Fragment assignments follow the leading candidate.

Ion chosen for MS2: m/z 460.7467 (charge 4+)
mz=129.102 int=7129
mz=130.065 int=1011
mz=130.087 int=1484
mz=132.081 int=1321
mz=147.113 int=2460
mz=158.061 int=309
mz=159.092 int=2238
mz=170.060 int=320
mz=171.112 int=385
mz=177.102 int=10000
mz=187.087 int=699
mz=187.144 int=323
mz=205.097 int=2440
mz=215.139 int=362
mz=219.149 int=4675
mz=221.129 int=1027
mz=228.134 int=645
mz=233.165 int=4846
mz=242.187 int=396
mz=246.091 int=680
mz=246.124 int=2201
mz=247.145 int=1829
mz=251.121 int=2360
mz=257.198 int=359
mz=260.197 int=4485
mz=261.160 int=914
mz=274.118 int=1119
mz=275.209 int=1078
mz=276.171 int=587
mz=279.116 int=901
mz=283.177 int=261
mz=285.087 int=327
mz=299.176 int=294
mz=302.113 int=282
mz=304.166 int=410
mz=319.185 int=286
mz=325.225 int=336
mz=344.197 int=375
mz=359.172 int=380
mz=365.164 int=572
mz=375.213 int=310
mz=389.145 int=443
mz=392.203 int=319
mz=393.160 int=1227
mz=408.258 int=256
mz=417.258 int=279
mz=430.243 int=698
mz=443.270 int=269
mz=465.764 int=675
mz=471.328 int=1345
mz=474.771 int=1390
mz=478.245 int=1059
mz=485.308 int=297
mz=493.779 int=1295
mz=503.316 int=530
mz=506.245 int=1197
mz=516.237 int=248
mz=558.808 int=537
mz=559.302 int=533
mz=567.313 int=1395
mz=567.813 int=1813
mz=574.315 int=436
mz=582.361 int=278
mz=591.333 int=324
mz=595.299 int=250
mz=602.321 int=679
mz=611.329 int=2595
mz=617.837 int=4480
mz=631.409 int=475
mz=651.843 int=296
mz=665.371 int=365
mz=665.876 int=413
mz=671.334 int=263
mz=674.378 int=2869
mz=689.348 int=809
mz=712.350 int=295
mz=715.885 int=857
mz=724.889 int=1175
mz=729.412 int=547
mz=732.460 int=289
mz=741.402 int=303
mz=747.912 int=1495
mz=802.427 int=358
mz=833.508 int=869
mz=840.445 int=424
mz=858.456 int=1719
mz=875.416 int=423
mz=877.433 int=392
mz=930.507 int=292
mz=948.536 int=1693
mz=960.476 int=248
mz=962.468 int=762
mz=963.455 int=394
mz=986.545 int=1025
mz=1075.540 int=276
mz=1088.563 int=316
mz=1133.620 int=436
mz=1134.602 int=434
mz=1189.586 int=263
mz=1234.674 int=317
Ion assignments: 147.113 y1 | 260.197 y2 | 503.316 y4 | 631.409 y5 | 732.460 y6 | 833.508 y7 | 417.258 y7^2+ | 948.536 y8 | 474.771 y8^2+ | 1134.602 y9 | 567.813 y9^2+ | 611.329 y10^2+ | 724.889 y13^2+ | 279.116 b2 | 392.203 b3 | 506.245 b5 | 129.102 y1-18 | 130.087 y1-17 | 242.187 y2-18 | 485.308 y4-18 | 408.258 y7-18^2+ | 465.764 y8-18^2+ | 558.808 y9-18^2+ | 559.302 y9-17^2+ | 602.321 y10-18^2+ | 715.885 y13-18^2+ | 251.121 a2 | 478.245 a5 | 228.134 internal IGG | 389.145 internal SWD | 159.092 Imm-W
Best hit: MFIGGLSWDTTKKDLK
ID confidence: firm, 99%
Modified residues: none
Formula: C84H134N20O24S
Theoretical neutral mass: 1838.9601 Da
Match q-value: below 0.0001

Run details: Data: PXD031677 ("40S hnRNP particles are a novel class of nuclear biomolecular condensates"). Sample from Homo sapiens. The sample was digested using trypsin.